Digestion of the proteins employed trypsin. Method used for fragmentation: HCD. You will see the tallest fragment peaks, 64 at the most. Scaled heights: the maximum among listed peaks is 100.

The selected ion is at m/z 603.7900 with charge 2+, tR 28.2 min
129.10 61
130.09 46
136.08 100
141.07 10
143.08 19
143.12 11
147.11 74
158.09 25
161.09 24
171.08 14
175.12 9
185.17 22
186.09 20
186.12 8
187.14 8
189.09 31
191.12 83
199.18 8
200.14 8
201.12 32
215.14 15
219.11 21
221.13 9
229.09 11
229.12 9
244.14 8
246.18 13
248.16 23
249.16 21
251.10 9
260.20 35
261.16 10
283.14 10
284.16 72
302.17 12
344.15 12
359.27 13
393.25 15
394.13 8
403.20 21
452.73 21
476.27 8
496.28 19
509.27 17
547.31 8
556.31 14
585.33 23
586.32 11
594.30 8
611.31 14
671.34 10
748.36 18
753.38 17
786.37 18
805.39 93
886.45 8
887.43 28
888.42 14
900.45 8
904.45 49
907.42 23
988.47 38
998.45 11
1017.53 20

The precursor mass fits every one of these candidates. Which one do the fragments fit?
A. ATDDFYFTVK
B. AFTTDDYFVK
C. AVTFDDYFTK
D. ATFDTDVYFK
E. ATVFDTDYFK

AFTTDDYFVK, option B.

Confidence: 0.99
What each peak is: 147.11 (y1), 246.18 (y2), 393.25 (y3), 556.31 (y4), 671.34 (y5), 786.37 (y6), 988.47 (y8), 219.11 (b2), 129.10 (y1-H2O), 130.09 (y1-NH3), 403.20 (b4-H2O), 191.12 (a2), 394.13 (internal DDY), 136.08 (immonium Y)
Probably co-isolated: STLVGHDTFTK, charge 2, m/z 603.31; its peaks: 189.09 (b2), 248.16 (y2), 302.17 (b3), 496.28 (y4), 611.31 (y5), 748.36 (y6), 805.39 (y7), 904.45 (y8), 1017.53 (y9)